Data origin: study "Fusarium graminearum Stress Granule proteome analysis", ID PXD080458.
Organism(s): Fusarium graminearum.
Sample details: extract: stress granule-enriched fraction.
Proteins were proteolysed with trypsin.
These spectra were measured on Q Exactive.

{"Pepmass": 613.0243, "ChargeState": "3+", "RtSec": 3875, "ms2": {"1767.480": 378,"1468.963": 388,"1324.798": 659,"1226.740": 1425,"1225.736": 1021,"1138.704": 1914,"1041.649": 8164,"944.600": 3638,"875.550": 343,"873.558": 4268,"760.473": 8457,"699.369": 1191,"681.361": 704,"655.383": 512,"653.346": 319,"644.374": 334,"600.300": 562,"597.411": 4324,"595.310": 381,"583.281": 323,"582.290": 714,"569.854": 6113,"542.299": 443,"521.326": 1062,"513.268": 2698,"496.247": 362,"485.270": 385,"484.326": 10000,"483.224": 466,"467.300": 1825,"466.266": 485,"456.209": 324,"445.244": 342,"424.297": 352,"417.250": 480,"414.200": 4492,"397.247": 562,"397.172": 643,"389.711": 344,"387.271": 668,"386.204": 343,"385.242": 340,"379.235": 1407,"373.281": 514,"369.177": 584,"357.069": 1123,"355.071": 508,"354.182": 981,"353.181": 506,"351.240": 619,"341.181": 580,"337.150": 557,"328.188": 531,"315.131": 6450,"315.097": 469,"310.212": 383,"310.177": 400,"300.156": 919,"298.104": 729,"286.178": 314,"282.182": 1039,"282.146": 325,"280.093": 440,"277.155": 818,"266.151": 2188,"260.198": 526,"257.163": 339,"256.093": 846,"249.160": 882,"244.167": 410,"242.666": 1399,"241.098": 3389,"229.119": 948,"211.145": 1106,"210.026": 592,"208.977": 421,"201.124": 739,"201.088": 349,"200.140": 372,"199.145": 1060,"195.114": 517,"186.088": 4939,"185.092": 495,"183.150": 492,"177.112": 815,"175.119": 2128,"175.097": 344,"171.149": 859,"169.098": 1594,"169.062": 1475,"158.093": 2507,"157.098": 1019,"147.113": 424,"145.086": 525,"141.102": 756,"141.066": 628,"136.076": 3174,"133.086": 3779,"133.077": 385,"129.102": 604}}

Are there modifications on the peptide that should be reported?
No reportable modification.

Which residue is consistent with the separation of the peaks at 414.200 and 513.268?
The peaks are 99.068 apart, matching valine (V) with residue mass 99.068.

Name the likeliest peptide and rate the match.
NAEVVVSPPALYLPLVR
Match probability: 99%
Could also be: none close

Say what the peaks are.
175.12 → y1+
387.27 → y3+
484.33 → y4+
242.67 → y4++
597.41 → y5+
760.47 → y6+
873.56 → y7+
944.60 → y8+
1041.65 → y9+
521.33 → y9++
1138.70 → y10+
569.85 → y10++
1225.74 → y11+
1324.80 → y12+
186.09 → b2+
315.13 → b3+
414.20 → b4+
513.27 → b5+
699.37 → b7+
257.16 → y2-NH3+
467.30 → y4-NH3+
169.06 → b2-NH3+
298.10 → b3-NH3+
397.17 → b4-NH3+
496.25 → b5-NH3+
595.31 → b6-NH3+
681.36 → b7-H2O+
158.09 → a2+
386.20 → a4+
485.27 → a5+
141.10 → internal-PA-CO
157.10 → internal-SP-CO
169.10 → internal-PA
171.15 → internal-VV-CO
183.15 → internal-LP-CO
185.09 → internal-SP
195.11 → internal-PP
199.15 → internal-VV
201.09 → internal-AE
201.12 → internal-EV-CO
211.15 → internal-LP
229.12 → internal-EV
249.16 → internal-LY-CO
266.15 → internal-PPA
277.16 → internal-LY
282.15 → internal-SPP
282.18 → internal-PAL
286.18 → internal-VVS
300.16 → internal-AEV
310.18 → internal-EVV-H2O
310.21 → internal-PLV
328.19 → internal-EVV
353.18 → internal-SPPA
379.24 → internal-PPAL
445.24 → internal-PALY
542.30 → internal-PPALY
655.38 → internal-PPALYL
136.08 → imm. Y
1226.74 → y11+ iso1

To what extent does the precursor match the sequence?
Computed m/z 613.0242, giving +0.1 ppm error.

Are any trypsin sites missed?
Missed cleavages: none.

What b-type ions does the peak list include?
b2, b3, b4, b5 and b7.

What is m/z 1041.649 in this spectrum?
m/z 1041.649 is assigned as y9+, that is, the last 9 residues (PALYLPLVR), charge 1+.